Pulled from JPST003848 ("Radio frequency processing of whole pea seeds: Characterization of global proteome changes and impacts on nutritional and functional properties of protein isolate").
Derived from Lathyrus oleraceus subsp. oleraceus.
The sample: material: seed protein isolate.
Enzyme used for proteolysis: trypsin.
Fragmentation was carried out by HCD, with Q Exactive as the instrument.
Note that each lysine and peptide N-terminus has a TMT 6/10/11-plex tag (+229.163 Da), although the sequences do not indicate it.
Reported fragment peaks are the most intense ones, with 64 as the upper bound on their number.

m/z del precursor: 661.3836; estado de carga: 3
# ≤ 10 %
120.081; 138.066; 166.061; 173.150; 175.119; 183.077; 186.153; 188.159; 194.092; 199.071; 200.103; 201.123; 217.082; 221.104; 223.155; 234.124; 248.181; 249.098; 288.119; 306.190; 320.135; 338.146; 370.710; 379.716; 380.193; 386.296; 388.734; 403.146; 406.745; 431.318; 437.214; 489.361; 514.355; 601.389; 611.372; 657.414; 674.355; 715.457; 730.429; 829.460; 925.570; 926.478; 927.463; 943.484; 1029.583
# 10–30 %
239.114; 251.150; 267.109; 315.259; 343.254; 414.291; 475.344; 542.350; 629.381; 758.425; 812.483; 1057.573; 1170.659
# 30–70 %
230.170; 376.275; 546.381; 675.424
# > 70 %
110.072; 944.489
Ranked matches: {"LAQSEADILHEAVK": "almost certain"}
Chemical formula: C82[13C]8H150N20[15N]2O27
Precursor mass error: +2.0 ppm
Matched intensity: 91%
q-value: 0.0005
Labelled peaks:
376.275  y1
475.344  y2
546.381  y3
675.424  y4
812.483  y5
406.745  y5++
925.570  y6
343.254  b1
414.291  b2
542.350  b3
629.381  b4
758.425  b5
829.460  b6
944.489  b7
1057.573  b8
1170.659  b9
657.414  y4-H2O
611.372  b4-H2O
926.478  b7-H2O
927.463  b7-NH3
315.259  a1
386.296  a2
514.355  a3
601.389  a4
730.429  a5
1029.583  a8
199.071  int(SE-H2O)
200.103  int(AQ)
217.082  int(SE)
223.155  int(LH-CO)
239.114  int(HE-CO)
249.098  int(HE-H2O)
251.150  int(LH)
267.109  int(HE)
288.119  int(SEA)
320.135  int(HEA-H2O)
338.146  int(HEA)
380.193  int(LHE)
403.146  int(SEAD)
437.214  int(HEAV)
110.072  immonium H
230.170  cleaved tag